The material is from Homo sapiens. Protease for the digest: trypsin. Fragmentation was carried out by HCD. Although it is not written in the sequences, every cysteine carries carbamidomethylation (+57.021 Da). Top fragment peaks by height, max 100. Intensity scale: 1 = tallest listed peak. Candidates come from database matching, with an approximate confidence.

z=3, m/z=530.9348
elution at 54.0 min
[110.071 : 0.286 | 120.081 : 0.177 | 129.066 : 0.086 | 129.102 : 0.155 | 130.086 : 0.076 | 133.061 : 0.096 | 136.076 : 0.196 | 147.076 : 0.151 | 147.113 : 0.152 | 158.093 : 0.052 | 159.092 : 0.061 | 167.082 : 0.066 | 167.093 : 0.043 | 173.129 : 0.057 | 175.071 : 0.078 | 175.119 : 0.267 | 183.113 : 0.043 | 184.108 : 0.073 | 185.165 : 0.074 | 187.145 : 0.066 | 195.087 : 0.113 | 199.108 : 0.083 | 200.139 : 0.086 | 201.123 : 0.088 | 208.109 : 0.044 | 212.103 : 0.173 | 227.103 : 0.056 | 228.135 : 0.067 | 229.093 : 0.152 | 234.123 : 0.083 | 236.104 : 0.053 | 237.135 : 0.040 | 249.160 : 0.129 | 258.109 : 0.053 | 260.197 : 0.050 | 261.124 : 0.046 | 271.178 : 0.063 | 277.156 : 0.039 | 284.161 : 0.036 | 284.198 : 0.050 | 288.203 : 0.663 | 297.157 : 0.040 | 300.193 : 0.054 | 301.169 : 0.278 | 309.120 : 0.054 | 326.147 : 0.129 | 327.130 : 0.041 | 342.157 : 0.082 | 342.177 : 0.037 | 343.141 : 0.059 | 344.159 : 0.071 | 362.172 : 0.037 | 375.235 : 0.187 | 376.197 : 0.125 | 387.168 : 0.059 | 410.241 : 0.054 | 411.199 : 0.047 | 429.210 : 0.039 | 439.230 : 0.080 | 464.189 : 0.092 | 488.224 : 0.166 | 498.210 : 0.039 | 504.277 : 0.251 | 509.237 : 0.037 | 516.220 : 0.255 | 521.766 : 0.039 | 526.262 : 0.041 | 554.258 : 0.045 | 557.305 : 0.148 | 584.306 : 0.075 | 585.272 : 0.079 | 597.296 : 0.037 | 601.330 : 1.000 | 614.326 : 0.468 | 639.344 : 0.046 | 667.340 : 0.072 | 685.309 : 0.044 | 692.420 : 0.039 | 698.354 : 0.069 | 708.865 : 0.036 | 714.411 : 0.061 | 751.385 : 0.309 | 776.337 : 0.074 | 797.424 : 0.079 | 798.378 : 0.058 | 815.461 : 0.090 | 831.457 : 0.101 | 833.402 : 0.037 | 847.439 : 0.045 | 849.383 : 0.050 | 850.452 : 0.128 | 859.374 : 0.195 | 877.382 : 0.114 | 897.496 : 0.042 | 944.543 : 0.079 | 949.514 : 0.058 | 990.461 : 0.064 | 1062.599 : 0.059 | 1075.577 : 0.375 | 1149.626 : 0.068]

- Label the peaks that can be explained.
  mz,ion
110.071,immonium H
120.081,immonium F
136.076,immonium Y
147.076,a2+
158.093,y1-NH3+
167.093,int GH-CO
173.129,int SL-CO
175.071,b2+
175.119,y1+
183.113,int SL-H2O
195.087,int GH
199.108,int PE-CO
201.123,int SL
227.103,int PE
261.124,int PY
271.178,y2-NH3+
288.203,y2+
301.169,y5++
342.157,int FGH
344.159,int PYT-H2O
362.172,int PYT
375.235,y3+
488.224,a5+
498.210,b5-H2O+
504.277,y4+
516.220,b5+
584.306,y5-NH3+
601.330,y5+
708.865,y12++
714.411,y6+
776.337,b7+
815.461,y7+
849.383,a8+
859.374,b8-H2O+
877.382,b8+
990.461,b9+
1075.577,y9+

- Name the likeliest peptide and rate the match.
  SSFGHPYTIPESLR, very high

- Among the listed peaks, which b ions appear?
  b2, b5, b7, b8 and b9.

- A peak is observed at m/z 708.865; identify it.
  m/z 708.865 is due to y12++, that is, the last 12 residues (FGHPYTIPESLR), charge 2+.

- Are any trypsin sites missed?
  Missed sites: 0.

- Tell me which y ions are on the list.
  y1, y2, y3, y4, y5, y6, y7, y9 and y12.